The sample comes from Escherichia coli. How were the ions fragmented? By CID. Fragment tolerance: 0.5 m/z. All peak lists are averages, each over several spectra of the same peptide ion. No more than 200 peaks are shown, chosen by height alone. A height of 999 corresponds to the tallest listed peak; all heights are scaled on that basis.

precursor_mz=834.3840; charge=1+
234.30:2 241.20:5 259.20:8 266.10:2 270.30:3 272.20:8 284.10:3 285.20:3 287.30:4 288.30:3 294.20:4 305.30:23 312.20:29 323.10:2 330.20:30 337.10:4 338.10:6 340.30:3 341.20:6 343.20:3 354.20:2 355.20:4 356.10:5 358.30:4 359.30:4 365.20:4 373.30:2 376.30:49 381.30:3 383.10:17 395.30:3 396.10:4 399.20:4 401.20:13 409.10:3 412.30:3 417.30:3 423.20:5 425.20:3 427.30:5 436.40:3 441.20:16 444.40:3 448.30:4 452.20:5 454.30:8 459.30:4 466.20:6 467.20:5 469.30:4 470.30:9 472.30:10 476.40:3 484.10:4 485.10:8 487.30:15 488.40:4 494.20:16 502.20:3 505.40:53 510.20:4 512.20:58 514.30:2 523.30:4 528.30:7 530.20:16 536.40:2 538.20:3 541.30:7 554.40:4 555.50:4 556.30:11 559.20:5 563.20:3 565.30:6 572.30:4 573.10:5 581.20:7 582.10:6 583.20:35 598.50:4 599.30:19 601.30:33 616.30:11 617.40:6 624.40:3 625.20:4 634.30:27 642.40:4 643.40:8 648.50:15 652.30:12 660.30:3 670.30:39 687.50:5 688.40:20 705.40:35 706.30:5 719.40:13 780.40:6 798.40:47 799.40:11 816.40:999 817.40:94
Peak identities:
- y4, 376.30
- y5, 505.40
- b5-H2O, 512.20
- b6-H2O, 583.20
- b7-H2O, 670.30
- y7, 705.40
- y7 iso1, 706.30
- precursor-H2O, 816.40
Suggested sequence: EAEEAASK
Match confidence: 0.99
Mods: none
Share of listed intensity explained: 61%
Protein's organism: Escherichia coli
Order taken from the database: A2-E3, A5-K8